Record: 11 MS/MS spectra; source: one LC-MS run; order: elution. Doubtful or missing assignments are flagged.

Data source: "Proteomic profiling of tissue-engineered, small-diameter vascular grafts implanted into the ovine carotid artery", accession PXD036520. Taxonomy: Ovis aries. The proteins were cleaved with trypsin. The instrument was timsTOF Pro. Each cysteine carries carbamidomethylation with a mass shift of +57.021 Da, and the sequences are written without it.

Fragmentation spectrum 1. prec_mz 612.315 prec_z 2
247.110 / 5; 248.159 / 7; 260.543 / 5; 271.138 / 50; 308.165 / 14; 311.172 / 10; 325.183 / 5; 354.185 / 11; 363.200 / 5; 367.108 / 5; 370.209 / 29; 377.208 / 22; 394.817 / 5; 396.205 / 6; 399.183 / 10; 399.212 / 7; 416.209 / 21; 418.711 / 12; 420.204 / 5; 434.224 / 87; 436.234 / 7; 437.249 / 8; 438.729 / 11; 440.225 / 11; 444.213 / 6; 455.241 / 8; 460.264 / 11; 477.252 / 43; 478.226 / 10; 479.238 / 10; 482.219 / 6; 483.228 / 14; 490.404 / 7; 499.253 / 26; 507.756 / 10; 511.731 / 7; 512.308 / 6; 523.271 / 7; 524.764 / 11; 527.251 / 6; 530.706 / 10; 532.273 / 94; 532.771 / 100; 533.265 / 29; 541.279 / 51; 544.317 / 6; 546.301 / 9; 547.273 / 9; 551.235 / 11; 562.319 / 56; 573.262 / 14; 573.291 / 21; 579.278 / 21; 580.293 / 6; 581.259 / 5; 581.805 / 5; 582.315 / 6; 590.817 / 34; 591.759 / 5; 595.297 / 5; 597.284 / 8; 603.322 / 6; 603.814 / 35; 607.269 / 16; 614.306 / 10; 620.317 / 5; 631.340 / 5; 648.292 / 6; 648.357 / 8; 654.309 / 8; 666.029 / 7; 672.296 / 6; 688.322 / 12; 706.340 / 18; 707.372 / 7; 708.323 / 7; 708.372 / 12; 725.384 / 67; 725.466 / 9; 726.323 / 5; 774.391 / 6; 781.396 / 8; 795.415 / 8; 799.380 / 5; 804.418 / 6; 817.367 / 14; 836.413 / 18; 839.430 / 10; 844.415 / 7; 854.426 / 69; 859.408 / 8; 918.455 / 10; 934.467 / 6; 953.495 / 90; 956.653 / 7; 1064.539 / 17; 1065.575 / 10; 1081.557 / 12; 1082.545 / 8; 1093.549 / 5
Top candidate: [Carbamyl]-VQVEYKGETK
ID confidence: fairly confident
Calculated monoisotopic mass: 1222.6194 Da
Explained intensity: 58%
Interpreted peaks: [(248.159, "y2"), (271.138, "b2"), (354.185, "y6-H2O++"), (363.200, "y6++"), (370.209, "b3"), (377.208, "y3"), (416.209, "y4-H2O"), (418.711, "y7-H2O++"), (434.224, "y4"), (477.252, "y8++"), (482.219, "b4-NH3"), (499.253, "b4"), (532.273, "y9-H2O++"), (532.771, "y9-NH3++"), (541.279, "y9++"), (544.317, "y5-H2O"), (562.319, "y5"), (603.322, "prec-H2O++"), (603.814, "prec-NH3++"), (707.372, "y6-H2O"), (725.384, "y6"), (836.413, "y7-H2O"), (854.426, "y7"), (953.495, "y8"), (1064.539, "y9-NH3"), (1081.557, "y9")]

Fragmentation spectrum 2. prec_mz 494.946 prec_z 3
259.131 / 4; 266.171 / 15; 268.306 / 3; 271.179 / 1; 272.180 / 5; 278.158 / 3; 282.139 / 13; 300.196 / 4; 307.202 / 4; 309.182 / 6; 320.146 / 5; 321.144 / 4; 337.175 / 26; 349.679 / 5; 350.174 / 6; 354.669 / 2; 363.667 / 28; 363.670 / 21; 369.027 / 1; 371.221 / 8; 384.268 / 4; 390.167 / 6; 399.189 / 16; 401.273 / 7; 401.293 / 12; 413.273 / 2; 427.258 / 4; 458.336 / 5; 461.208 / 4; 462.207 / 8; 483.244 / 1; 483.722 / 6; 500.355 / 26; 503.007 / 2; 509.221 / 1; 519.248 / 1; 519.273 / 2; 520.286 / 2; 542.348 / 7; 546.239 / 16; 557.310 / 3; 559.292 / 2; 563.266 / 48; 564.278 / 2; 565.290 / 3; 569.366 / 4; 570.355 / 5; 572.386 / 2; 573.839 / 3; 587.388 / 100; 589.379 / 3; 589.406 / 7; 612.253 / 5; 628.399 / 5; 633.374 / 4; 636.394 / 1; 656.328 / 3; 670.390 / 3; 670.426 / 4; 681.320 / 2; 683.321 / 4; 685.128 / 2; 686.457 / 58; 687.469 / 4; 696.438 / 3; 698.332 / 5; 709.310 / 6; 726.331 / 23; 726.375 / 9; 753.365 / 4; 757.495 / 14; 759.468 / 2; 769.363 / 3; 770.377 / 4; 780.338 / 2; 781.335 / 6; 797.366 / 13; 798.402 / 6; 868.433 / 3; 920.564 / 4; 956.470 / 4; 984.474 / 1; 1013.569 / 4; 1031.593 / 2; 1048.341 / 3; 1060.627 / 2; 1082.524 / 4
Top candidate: [Carbamyl]-RHPEYAVSVLLR
ID confidence: fairly confident
Calculated monoisotopic mass: 1481.8103 Da
Explained intensity: 63%
Interpreted peaks: [(271.179, "y2-NH3"), (282.139, "b4++"), (309.182, "a2"), (320.146, "b2-NH3"), (337.175, "b2"), (354.669, "b5-H2O++"), (363.670, "b5++"), (384.268, "y3-NH3"), (390.167, "int. PEY"), (399.189, "b6++"), (401.293, "y3"), (483.722, "b8-NH3++"), (500.355, "y4"), (546.239, "b4-NH3"), (563.266, "b4"), (570.355, "y5-NH3"), (573.839, "y10++"), (587.388, "y5"), (686.457, "y6"), (709.310, "b5-NH3"), (726.331, "b5"), (757.495, "y7"), (780.338, "b6-NH3"), (797.366, "b6"), (920.564, "y8"), (1031.593, "y9-H2O"), (1082.524, "b9")]

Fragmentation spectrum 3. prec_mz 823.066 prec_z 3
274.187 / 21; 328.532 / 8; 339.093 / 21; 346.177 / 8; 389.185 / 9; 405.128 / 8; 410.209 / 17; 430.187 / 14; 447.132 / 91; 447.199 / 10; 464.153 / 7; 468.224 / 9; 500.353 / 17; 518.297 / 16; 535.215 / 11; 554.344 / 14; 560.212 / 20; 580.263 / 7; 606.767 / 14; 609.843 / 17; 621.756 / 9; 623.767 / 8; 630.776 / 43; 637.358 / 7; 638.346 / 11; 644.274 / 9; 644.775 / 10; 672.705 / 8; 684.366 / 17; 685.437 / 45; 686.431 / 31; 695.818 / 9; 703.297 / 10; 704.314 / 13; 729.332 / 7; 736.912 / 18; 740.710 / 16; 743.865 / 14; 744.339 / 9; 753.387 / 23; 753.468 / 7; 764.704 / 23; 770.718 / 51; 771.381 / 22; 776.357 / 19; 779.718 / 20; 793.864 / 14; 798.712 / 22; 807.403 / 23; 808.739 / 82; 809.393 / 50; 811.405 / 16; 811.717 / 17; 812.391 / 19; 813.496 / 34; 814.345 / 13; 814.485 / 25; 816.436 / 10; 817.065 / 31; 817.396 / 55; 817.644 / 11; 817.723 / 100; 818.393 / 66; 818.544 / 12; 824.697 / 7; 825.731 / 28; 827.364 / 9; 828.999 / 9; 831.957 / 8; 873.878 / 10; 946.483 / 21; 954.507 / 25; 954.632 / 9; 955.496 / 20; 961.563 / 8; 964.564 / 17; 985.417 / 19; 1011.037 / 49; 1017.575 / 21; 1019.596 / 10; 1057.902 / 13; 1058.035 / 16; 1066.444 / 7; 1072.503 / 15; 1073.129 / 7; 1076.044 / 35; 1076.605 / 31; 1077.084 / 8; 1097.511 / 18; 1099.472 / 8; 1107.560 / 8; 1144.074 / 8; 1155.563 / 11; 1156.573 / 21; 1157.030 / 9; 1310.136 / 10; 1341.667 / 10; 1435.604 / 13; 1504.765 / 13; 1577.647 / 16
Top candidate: [Carbamyl]-NCELFEKHGEYGFQNALIVR
ID confidence: fairly confident
Calculated monoisotopic mass: 2466.1750 Da
Explained intensity: 34%
Interpreted peaks: [(274.187, "y2"), (447.132, "b3"), (447.199, "int. GFQN"), (500.353, "y4"), (518.297, "int. LFEK"), (560.212, "b4"), (644.274, "b10++"), (644.775, "b10++ iso1"), (685.437, "y6"), (743.865, "y13-NH3++"), (770.718, "y19+++"), (813.496, "y7"), (816.436, "y14++"), (817.065, "prec-H2O+++"), (817.396, "prec-NH3+++"), (817.723, "prec-NH3+++ iso1"), (954.507, "y16++"), (1011.037, "y17++"), (1017.575, "y9"), (1097.511, "b18++"), (1155.563, "y19++")]

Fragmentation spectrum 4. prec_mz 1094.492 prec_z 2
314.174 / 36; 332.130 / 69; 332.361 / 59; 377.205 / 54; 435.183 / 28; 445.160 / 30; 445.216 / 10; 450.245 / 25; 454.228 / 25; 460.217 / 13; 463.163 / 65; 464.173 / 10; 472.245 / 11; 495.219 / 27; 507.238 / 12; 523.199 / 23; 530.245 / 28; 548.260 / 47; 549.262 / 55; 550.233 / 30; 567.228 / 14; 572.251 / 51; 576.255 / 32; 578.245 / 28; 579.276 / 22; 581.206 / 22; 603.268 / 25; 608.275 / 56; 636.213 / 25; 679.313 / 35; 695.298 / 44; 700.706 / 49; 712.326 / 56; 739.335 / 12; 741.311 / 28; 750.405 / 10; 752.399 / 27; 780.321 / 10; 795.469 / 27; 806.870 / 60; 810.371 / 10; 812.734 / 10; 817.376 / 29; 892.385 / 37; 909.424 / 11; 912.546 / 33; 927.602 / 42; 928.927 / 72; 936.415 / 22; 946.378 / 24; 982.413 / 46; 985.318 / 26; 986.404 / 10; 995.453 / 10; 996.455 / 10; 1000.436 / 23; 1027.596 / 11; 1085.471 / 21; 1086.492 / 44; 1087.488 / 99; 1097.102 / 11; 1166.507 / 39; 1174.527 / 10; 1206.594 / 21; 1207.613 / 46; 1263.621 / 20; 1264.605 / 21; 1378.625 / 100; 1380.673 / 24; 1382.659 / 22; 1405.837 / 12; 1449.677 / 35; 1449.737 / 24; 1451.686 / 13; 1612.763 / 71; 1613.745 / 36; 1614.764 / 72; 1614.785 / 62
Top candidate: MMAEIYAN[Deamidated]GPISCGIMATEK
ID confidence: fairly confident
Calculated monoisotopic mass: 2186.9720 Da
Explained intensity: 32%
Interpreted peaks: [(314.174, "int. AEI"), (332.130, "int. MAE"), (377.205, "y3"), (445.160, "b4-H2O"), (445.216, "int. MAEI"), (463.163, "b4"), (548.260, "a5"), (576.255, "b5"), (579.276, "y5"), (806.870, "y15++"), (810.371, "b7"), (892.385, "y8-NH3"), (909.424, "y8"), (982.413, "b9"), (996.455, "y9"), (1085.471, "prec-H2O++"), (1174.527, "b11-H2O"), (1206.594, "y11"), (1263.621, "y12"), (1378.625, "y13"), (1449.677, "y14"), (1612.763, "y15")]

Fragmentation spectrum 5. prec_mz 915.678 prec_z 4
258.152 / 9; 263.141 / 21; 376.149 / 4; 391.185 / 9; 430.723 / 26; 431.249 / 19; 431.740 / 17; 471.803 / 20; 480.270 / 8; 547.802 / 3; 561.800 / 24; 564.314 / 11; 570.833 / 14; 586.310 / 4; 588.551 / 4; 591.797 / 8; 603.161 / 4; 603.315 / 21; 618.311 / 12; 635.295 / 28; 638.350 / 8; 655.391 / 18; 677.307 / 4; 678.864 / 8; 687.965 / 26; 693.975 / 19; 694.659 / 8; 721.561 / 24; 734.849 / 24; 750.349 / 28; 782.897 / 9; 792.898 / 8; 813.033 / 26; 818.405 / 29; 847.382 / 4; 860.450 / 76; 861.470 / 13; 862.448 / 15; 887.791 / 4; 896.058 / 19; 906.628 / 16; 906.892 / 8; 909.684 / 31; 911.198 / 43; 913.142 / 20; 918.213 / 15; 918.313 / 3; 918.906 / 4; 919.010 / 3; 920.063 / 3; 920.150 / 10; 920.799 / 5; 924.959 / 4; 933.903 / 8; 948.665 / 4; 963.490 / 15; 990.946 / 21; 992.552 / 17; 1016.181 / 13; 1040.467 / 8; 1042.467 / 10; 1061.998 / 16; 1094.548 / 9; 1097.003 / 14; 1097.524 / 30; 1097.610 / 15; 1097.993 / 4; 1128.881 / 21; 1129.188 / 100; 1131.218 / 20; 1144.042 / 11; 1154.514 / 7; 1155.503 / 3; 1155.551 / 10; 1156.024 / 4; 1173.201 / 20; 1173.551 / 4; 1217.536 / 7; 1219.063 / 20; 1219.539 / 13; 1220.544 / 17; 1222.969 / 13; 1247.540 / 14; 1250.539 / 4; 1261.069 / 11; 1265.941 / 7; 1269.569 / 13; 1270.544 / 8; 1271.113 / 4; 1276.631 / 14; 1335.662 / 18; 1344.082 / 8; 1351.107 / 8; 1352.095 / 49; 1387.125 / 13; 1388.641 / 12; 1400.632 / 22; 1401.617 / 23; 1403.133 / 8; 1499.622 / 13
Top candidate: CCTESLVN[Ammonia-loss]RRPCFSDLTLDETYVPKPFDEK
ID confidence: doubtful
Interpreted peaks: [(391.185, "y3"), (430.723, "y7++"), (480.270, "y8++"), (561.800, "y9++"), (603.315, "y10-H2O++"), (635.295, "y5"), (693.975, "b17+++"), (813.033, "b20+++"), (860.450, "y7"), (1040.467, "b17++"), (1097.003, "b18++"), (1144.042, "y19-NH3++"), (1154.514, "b19++"), (1219.063, "b20++"), (1261.069, "b21-NH3++"), (1269.569, "b21++"), (1335.662, "y11-NH3"), (1351.107, "b22++"), (1400.632, "b23++"), (1499.622, "b12-NH3")]

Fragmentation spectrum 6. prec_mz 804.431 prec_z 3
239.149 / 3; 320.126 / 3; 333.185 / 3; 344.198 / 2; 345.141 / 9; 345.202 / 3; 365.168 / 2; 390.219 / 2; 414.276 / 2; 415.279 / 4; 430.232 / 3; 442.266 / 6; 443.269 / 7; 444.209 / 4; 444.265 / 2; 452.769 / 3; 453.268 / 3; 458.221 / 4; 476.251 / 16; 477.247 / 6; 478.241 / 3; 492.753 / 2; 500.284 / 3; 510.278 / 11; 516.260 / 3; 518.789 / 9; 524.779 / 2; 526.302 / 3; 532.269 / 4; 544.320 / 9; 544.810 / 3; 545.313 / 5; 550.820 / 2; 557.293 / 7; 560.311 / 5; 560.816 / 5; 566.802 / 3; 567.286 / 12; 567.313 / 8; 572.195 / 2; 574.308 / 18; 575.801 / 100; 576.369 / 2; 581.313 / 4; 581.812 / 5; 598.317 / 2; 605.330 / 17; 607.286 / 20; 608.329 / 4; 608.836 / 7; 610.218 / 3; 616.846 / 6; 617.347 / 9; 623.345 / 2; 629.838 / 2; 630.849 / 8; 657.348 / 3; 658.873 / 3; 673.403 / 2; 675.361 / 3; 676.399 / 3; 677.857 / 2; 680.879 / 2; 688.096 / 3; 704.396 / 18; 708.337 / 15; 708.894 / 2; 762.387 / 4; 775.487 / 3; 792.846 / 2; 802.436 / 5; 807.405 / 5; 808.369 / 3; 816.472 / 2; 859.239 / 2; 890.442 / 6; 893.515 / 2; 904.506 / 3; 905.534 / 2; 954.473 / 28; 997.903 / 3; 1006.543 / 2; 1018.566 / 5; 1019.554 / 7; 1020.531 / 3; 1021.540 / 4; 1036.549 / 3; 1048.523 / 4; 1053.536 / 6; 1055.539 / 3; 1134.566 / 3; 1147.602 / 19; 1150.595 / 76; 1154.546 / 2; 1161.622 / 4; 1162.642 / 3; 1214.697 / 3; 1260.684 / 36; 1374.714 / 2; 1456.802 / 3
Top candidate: not identified

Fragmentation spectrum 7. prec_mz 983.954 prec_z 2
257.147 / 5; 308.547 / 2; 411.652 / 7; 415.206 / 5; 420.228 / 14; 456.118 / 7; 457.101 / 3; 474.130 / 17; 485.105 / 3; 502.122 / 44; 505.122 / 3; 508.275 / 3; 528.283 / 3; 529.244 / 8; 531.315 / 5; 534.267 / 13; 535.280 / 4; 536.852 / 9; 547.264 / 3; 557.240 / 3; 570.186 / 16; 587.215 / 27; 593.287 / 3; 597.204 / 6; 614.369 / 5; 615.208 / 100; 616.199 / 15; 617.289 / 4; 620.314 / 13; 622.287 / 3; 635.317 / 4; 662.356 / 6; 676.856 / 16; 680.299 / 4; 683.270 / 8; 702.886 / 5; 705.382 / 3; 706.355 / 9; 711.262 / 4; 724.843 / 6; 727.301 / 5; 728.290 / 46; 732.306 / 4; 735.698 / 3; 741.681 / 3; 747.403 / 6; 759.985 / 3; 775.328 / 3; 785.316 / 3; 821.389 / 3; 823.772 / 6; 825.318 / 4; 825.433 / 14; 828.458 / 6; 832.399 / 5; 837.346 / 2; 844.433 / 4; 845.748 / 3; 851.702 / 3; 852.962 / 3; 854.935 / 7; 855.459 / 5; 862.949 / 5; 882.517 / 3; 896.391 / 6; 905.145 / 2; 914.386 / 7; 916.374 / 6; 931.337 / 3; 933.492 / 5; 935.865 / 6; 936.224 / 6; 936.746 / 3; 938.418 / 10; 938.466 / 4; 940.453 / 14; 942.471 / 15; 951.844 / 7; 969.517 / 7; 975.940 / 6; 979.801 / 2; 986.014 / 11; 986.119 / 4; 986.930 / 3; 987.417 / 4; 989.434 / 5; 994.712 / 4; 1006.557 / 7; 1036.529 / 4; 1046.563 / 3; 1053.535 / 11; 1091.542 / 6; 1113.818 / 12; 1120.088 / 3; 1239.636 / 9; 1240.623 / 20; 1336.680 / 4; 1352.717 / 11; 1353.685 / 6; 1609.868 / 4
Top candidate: CDEN[Ammonia-loss]ILWLDYKNICK
ID confidence: leaning
Interpreted peaks: [(420.228, "y3"), (474.130, "a4"), (485.105, "b4-NH3"), (502.122, "b4"), (528.283, "int. LWLD"), (534.267, "y4"), (587.215, "a5"), (597.204, "b5-H2O"), (615.208, "b5"), (620.314, "y9++"), (662.356, "y5"), (676.856, "y10++"), (711.262, "b6-NH3"), (728.290, "b6"), (825.433, "y6"), (914.386, "b7"), (940.453, "y7"), (1036.529, "y8-NH3"), (1053.535, "y8"), (1239.636, "y9"), (1352.717, "y10")]

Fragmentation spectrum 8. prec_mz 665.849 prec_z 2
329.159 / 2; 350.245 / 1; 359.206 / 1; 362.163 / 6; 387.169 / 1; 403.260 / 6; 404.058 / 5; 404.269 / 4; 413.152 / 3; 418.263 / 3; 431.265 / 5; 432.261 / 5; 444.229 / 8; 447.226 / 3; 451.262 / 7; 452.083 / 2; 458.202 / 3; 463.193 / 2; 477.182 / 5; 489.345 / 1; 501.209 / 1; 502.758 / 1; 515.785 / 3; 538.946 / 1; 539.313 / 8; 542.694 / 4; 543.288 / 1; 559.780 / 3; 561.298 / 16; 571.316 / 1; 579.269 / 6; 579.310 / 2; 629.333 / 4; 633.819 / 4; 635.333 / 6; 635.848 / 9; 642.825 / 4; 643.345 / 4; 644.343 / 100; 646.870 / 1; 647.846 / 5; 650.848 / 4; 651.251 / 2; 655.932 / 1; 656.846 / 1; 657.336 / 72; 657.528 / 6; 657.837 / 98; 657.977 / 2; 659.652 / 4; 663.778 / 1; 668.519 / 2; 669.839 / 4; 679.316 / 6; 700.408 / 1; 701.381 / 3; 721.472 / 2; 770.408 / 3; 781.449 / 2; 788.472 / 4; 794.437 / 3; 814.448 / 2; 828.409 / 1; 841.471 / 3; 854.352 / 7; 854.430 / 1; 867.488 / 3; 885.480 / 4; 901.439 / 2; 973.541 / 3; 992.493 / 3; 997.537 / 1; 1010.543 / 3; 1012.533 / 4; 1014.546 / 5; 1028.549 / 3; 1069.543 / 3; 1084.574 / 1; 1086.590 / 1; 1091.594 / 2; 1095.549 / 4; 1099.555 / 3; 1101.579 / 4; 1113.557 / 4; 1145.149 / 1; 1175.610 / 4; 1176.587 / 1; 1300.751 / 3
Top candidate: [Carbamyl]-WAEALREISGR
ID confidence: leaning
Interpreted peaks: [(359.206, "y6++"), (432.261, "y4"), (451.262, "y8++"), (501.209, "b4"), (515.785, "y9++"), (543.288, "y5-H2O"), (561.298, "y5"), (656.846, "prec-H2O++"), (657.336, "prec-NH3++"), (657.837, "prec-NH3++ iso1"), (770.408, "b6"), (1012.533, "b8"), (1084.574, "y10-NH3"), (1099.555, "b9"), (1101.579, "y10")]

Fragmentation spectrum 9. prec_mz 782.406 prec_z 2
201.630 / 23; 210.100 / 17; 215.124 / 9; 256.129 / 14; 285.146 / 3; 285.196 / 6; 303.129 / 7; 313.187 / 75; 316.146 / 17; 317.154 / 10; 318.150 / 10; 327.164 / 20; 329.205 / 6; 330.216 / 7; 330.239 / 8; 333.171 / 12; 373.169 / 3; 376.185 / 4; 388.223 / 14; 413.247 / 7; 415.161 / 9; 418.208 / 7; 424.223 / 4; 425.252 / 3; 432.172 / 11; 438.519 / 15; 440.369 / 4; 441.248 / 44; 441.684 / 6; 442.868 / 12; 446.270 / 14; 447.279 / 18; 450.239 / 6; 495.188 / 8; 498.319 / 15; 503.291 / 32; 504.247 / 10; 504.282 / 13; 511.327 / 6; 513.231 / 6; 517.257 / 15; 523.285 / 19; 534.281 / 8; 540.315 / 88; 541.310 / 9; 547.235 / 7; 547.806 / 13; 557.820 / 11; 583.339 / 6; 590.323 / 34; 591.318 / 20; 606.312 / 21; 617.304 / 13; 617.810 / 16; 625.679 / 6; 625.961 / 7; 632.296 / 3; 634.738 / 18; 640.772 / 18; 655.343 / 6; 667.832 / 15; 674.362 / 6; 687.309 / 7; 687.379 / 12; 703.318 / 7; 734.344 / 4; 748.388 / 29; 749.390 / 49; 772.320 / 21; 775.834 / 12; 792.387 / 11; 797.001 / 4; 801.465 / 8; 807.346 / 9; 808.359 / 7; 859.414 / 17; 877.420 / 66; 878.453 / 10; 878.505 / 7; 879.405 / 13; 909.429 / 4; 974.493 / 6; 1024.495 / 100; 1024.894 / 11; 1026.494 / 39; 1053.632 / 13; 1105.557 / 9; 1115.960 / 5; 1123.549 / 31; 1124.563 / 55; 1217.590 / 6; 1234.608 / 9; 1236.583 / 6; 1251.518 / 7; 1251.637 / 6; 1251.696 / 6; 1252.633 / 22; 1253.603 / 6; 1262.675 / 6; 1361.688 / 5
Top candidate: [Carbamyl]-AVVQVFEGTSGIDAK
ID confidence: fairly confident
Calculated monoisotopic mass: 1562.7940 Da
Explained intensity: 45%
Interpreted peaks: [(285.196, "a3"), (303.129, "int. GTSG"), (313.187, "b3"), (316.146, "y3-NH3"), (333.171, "y3"), (376.185, "int. VFE"), (424.223, "b4-NH3"), (441.248, "b4"), (446.270, "y4"), (503.291, "y5"), (504.247, "y10-NH3++"), (523.285, "b5-NH3"), (540.315, "b5"), (590.323, "y6"), (617.304, "y12-H2O++"), (617.810, "y12-NH3++"), (687.379, "b6"), (748.388, "y8"), (859.414, "y9-H2O"), (877.420, "y9"), (974.493, "b9"), (1024.495, "y10"), (1105.557, "y11-H2O"), (1123.549, "y11"), (1234.608, "y12-NH3"), (1251.637, "y12")]

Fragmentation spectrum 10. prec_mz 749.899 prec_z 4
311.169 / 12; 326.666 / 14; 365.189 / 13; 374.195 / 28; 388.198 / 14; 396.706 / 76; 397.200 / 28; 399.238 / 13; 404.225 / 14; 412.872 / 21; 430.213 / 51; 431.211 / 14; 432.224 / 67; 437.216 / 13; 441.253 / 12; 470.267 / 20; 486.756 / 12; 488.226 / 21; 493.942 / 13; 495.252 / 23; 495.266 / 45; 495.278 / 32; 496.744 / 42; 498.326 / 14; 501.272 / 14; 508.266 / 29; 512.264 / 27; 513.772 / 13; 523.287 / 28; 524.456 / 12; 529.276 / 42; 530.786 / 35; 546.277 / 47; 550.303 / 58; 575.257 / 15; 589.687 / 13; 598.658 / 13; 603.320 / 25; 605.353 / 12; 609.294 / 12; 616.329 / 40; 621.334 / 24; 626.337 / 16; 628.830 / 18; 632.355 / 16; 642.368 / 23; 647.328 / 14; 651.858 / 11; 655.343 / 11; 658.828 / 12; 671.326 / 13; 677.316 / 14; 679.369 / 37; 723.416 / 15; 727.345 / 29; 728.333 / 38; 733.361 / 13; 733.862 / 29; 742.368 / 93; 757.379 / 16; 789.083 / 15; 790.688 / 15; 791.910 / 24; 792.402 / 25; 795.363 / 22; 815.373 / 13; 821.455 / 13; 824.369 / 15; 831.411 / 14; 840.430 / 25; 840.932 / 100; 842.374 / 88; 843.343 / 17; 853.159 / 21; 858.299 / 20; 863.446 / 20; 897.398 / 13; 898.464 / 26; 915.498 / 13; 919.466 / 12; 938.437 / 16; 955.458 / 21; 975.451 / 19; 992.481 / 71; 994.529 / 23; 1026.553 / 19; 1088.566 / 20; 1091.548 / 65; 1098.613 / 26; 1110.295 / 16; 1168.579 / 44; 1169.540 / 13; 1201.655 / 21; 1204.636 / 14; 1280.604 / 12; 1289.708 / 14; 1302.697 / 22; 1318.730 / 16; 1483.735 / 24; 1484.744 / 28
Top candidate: HIADLAGNAEVILPVPAFNVINGGSHAGN[Deamidated]K
ID confidence: tentative
Lower-ranked matches: HIADLAGNAEVILPVPAFNVIN[Deamidated]GGSHAGNK [tentative]
The peaks do not settle the modification site.
Interpreted peaks, taking the likeliest candidate: [(311.169, "b6++"), (388.198, "b8-NH3++"), (396.706, "b8++"), (432.224, "b9++"), (437.216, "b4"), (488.226, "b10-NH3++"), (495.252, "y15+++"), (496.744, "b10++"), (529.276, "int. PAFNV"), (546.277, "b11++"), (550.303, "b5"), (603.320, "b6-H2O"), (621.334, "b6"), (728.333, "y8"), (733.361, "y15-H2O++"), (733.862, "y15-NH3++"), (742.368, "y15++"), (791.910, "y16++"), (792.402, "b8"), (824.369, "y9-H2O"), (831.411, "y17-H2O++"), (840.430, "y17++"), (842.374, "y9"), (863.446, "b9"), (938.437, "y10-NH3"), (955.458, "y10"), (975.451, "b10-NH3"), (992.481, "b10"), (994.529, "y20-NH3++"), (1091.548, "b11"), (1168.579, "y12"), (1204.636, "b12"), (1483.735, "y15"), (1484.744, "y15 iso1")]

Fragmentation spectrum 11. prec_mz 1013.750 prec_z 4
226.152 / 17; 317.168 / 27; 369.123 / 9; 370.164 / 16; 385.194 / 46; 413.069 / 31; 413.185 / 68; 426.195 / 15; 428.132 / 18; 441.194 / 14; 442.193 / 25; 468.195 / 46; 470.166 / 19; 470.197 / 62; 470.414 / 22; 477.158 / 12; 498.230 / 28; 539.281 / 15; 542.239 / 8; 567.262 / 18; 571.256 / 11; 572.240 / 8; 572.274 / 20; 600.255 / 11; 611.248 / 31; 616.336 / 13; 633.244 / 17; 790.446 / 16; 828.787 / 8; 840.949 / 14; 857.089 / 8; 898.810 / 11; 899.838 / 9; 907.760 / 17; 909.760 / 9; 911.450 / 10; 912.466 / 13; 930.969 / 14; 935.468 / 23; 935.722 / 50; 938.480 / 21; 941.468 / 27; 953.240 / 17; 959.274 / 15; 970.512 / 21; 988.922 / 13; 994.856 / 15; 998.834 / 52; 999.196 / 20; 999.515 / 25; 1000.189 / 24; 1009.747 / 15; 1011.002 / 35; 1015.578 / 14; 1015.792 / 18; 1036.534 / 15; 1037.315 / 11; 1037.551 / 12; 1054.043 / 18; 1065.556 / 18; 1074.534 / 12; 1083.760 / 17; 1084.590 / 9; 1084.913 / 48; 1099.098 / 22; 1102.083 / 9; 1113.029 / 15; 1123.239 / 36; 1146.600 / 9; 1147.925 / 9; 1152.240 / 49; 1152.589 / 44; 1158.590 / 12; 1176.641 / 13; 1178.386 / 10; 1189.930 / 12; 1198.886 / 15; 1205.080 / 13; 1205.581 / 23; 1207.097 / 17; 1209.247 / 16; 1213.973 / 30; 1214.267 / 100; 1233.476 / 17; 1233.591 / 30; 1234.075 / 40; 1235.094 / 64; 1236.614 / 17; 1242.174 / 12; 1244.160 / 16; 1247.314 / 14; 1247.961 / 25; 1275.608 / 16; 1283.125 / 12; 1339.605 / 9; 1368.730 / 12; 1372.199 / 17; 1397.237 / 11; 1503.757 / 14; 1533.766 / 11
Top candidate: no confident match